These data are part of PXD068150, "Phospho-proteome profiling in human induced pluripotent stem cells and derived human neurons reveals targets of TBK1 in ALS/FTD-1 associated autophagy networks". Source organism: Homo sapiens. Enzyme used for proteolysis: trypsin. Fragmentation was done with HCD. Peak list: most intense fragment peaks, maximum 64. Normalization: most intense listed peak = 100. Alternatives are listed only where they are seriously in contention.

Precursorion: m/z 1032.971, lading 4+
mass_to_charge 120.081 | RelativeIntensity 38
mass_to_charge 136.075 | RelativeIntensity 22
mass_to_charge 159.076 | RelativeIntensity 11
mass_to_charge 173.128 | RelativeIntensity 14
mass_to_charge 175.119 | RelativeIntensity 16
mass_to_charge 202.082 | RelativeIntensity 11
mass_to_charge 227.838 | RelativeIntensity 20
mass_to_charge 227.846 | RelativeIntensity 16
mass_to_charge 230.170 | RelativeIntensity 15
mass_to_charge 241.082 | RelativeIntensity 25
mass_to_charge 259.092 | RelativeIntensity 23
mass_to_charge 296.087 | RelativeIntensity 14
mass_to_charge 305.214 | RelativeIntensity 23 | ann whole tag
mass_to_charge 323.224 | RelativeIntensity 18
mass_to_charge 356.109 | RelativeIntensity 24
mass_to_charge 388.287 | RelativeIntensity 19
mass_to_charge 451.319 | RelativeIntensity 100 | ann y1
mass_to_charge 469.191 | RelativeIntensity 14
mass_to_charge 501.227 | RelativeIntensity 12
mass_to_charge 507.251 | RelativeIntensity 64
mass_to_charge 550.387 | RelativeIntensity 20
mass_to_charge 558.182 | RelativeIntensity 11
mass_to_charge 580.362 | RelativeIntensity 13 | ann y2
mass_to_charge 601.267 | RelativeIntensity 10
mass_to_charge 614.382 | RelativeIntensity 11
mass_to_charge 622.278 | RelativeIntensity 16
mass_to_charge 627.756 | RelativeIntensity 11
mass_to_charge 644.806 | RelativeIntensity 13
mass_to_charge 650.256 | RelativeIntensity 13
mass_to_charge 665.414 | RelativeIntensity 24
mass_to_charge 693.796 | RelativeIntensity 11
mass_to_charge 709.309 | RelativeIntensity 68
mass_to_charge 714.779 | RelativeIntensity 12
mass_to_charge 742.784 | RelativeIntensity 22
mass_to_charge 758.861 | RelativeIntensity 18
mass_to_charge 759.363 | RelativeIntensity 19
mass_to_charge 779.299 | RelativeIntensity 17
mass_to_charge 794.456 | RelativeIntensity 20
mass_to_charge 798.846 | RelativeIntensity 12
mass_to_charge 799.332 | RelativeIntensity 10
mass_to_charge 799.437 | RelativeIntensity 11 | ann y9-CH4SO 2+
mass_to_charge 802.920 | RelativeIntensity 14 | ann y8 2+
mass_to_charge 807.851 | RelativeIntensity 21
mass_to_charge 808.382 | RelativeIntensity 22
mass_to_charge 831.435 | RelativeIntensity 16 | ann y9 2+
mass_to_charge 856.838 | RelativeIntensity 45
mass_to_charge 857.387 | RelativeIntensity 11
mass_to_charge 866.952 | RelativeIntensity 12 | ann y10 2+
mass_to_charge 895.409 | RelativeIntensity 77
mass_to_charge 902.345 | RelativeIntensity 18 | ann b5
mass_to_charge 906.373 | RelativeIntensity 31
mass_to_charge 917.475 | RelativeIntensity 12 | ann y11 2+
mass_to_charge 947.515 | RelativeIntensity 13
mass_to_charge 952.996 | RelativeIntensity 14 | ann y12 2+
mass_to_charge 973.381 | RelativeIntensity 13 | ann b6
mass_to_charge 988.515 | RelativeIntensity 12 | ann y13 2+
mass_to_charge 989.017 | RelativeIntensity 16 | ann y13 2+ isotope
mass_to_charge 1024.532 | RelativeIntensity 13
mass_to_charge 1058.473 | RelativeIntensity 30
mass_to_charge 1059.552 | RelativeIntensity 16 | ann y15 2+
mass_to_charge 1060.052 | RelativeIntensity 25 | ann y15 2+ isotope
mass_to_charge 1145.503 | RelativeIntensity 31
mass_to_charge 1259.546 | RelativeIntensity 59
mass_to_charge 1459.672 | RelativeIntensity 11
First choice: (tmtpro)-GDS(ph)EEAS(ph)GAEEEVGTVAAAATAGK(tmtpro)EM(ox)DSNEK(tmtpro) - 90%
PTMs: a TMTpro tag on the N-terminus, phosphorylation on S3, phosphorylation on S7, a TMTpro tag on K24, oxidation on M26 and a TMTpro tag on K31; Bond coverage: 11 of 30; Source protein: Sal-like protein 2 (SALL2, Q9Y467); Residues: 800-830; Stretches of unproven order: G1-E5, S7-V16, K24-N29